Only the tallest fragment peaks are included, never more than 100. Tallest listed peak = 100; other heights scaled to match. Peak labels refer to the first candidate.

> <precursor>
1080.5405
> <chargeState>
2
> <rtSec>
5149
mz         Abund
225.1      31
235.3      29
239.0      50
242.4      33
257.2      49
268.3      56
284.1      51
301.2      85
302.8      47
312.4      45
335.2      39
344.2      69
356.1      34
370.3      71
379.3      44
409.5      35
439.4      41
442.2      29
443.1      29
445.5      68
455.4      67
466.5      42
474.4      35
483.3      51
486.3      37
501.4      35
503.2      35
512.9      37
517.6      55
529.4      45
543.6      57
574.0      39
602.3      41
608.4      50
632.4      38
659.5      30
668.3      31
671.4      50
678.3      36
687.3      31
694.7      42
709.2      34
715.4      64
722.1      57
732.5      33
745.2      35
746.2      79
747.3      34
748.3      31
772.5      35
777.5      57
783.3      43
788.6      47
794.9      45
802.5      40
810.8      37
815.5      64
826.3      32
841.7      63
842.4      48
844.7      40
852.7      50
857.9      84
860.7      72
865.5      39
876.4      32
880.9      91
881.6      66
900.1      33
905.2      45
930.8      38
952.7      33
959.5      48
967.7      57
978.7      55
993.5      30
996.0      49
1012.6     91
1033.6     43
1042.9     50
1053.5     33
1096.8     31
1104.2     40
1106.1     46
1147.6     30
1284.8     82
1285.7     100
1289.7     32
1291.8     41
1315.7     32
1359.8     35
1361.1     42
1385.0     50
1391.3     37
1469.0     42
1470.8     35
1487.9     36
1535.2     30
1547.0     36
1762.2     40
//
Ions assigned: 301.2 y3, 486.3 b5, 529.4 y5, 715.4 y6, 777.5 b7, 876.4 b8, 881.6 y16²⁺, 1012.6 y9
Top hit: ATIISQYVGNTPEAWNNPGK
Certainty: probable
Calculated mass: 2159.0647 Da
Intensity explained: 10%
Bonds covered: 8 of 19
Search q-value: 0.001
Protein: Membrane lipoprotein (DR_2070, Q9RSQ4)
Organism: Deinococcus radiodurans
Neutral mass: 2159.066 Da
Residues the ladder does not order: A1-I4, Q6-Y7, G9-T11, P12-A14, P18-K20

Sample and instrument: In terms of species, the sample is from Deinococcus radiodurans R1 = ATCC 13939 = DSM 20539. Sample conditions: strain: R1 (ATCC 13939); material: whole-cell lysate; genotype: wild type; treatment: 8-oxoG-modified RNA bait; medium: TGY; time: harvested at OD600 0.8; extract: RNA affinity pull-down eluate. The protease here was trypsin. Ions fragmented via HCD. Expect fragment mass errors of up to 0.5 m/z.